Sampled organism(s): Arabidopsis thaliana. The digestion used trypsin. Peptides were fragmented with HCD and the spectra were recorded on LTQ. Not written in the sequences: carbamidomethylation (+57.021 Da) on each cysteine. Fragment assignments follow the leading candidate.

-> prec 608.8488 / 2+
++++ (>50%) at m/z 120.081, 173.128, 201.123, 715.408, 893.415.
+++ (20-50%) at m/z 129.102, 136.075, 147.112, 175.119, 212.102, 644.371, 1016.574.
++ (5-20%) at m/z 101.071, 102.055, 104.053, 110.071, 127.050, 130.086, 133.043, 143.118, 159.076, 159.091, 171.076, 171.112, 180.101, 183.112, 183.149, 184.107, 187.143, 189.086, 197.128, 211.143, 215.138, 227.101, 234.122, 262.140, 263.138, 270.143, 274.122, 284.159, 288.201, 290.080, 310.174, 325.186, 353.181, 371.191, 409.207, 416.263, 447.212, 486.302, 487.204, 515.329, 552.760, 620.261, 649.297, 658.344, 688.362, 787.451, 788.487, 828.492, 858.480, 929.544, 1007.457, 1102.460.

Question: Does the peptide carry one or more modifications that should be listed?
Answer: No, there is none to report.

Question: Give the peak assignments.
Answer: 175.119 -> y1, 416.263 -> y4, 515.329 -> y5, 644.371 -> y6, 715.408 -> y7, 828.492 -> y8, 929.544 -> y9, 1016.574 -> y10, 201.123 -> b2, 183.112 -> b2-18, 270.143 -> b3-18, 371.191 -> b4-18, 173.128 -> a2, 102.055 -> E immonium

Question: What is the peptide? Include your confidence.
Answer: SLSTIAEVAVAR (confident)

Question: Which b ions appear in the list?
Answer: b2.

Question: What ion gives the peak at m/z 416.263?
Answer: Identity of m/z 416.263: y4 - the last 4 residues (AVAR), charge 1+.